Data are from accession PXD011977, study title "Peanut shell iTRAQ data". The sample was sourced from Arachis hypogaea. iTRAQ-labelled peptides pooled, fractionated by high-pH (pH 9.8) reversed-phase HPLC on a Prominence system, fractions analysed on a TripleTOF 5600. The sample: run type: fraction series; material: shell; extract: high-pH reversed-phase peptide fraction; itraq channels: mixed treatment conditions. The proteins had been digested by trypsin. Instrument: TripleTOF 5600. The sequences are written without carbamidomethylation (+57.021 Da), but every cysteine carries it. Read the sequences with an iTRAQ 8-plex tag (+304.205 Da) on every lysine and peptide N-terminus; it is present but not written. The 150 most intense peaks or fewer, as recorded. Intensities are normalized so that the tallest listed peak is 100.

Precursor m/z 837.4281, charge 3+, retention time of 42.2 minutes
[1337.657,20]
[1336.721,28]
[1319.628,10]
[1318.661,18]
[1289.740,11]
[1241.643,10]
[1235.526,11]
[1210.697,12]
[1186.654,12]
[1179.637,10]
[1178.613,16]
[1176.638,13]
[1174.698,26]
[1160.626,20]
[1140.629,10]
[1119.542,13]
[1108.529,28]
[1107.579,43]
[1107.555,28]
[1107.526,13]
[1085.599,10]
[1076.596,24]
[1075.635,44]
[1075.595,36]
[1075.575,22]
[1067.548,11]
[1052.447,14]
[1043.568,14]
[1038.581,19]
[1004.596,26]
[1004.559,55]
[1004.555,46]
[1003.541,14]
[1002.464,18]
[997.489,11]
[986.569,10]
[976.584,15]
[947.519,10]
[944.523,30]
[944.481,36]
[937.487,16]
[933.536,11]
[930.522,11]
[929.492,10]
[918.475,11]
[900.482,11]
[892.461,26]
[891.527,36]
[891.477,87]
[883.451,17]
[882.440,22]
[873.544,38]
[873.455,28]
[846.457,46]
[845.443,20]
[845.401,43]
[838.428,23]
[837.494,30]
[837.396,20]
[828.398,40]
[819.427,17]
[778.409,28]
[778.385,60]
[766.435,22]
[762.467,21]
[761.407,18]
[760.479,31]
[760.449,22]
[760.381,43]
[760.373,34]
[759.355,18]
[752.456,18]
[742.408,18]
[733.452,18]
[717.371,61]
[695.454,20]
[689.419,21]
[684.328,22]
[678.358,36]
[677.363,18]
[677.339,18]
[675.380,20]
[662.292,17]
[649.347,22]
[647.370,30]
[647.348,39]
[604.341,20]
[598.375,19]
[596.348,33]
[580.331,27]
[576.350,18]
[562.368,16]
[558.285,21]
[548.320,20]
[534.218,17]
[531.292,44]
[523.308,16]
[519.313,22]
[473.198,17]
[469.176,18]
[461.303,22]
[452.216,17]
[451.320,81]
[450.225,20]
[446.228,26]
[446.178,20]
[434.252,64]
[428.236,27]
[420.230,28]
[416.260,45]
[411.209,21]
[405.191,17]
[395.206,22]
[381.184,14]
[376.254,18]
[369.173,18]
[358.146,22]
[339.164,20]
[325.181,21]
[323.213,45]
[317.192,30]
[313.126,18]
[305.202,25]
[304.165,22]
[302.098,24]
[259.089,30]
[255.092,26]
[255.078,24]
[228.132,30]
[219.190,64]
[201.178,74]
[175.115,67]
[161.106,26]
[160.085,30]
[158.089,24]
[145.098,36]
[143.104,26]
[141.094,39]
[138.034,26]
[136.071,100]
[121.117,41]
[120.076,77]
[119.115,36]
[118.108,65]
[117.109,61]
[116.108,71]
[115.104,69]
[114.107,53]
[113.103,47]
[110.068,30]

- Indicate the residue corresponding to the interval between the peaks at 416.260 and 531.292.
  Gap of 115.032 observed, consistent with residue mass 115.027 for aspartate (D).

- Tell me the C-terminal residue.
  Arginine (R)

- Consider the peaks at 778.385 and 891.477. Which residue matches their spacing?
  Difference 113.092, in line with leucine or isoleucine (L/I) (residue mass 113.084).

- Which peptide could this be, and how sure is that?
  ENETLLAVGTAYVQGEDVAAR
Estimated probability: 0.99

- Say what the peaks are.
  tag reporter: 113.103
tag reporter: 114.107
tag reporter: 115.104
tag reporter: 116.108
tag reporter: 117.109
tag reporter: 118.108
tag reporter: 119.115
tag reporter: 121.117
y1-NH3: 158.089
int(AVG): 228.132
int(GED): 302.098
y3: 317.192
y4: 416.260
b1: 434.252
y5: 531.292
a3: 649.347
b3: 677.339
b4-H2O: 760.381
b4: 778.385
y8-NH3: 828.398
y8: 845.401
b5-H2O: 873.455
b5: 891.477
y9: 944.481
b6: 1004.555
b7: 1075.595
b7 M+1: 1076.596
y10: 1107.555
y13-H2O: 1318.661
y13-NH3: 1319.628